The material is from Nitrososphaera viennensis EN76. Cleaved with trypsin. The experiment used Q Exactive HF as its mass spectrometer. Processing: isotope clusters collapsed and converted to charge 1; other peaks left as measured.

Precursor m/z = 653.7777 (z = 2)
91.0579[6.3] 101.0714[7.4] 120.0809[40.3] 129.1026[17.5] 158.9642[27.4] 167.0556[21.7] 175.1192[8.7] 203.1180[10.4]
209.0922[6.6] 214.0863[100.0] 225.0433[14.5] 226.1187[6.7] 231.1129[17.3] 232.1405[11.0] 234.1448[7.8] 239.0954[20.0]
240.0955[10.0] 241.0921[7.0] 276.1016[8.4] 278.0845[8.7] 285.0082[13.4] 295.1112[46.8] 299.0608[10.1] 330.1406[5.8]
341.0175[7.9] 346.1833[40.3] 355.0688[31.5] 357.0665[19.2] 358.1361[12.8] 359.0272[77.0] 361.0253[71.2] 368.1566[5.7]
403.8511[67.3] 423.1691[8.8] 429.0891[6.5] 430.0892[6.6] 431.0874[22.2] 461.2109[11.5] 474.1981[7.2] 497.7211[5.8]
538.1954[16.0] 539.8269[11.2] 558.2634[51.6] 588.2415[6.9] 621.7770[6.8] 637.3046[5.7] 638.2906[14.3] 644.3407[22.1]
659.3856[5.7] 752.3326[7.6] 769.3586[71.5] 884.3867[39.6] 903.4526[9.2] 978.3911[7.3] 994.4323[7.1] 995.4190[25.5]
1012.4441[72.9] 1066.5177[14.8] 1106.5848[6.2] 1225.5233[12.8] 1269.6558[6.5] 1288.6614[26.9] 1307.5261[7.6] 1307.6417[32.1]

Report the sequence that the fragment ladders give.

The precursor sits at m/z 653.7777 with charge 2+, so the neutral mass is 1305.541 Da.

y ladder as read from the C-terminus, with water plus a proton (19.018) as the base:
y1 175.1192: +156.1014 = R
y2 232.1405: +57.0213 = G
y3 346.1833: +114.0428 = N
y4 461.2109: +115.0276 = D
y5 558.2634: +97.0525 = P
y7 769.3586: +211.0952 = possibly N + P
y8 884.3867: +115.0281 = D
y9 1012.4441: +128.0574 = Q
Delta (MH+ - last y): 294.10 = possibly F + M(+15.99), or M + Y

Beginning at a proton (1.007), read the b ions from the N-terminus:
b2 295.1112: +294.1039 = possibly F + M(+15.99), or M + Y
b3 423.1691: +128.0579 = Q
b4 538.1954: +115.0263 = D

These singly charged ions give only part of the sequence: [294.1039 Da]QD[211.0952 Da]PDNGR.

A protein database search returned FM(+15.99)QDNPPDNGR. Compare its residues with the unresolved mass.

294.1039 = FM(+15.99) (calculated 294.104)
211.0952 = NP (calculated 211.096)
Its calculated mass is 1305.541 Da, and the precursor gives 1305.541.

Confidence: 0.99
Peak assignments: 175.1192 = y1, 232.1405 = y2, 346.1833 = y3, 461.2109 = y4, 558.2634 = y5, 769.3586 = y7, 884.3867 = y8, 1012.4441 = y9, 295.1112 = b2, 423.1691 = b3, 538.1954 = b4, 637.3046 = y6-H2O, 638.2906 = y6-NH3, 752.3326 = y7-NH3, 994.4323 = y9-H2O, 995.4190 = y9-NH3, 497.7211 = y9-H2O²⁺, 231.1129 = b2-CH4SO, 474.1981 = b4-CH4SO, 588.2415 = b5-CH4SO, 621.7770 = precursor-CH4SO²⁺, 358.1361 = internal QDN, 101.0714 = imm. Q, 120.0809 = imm. F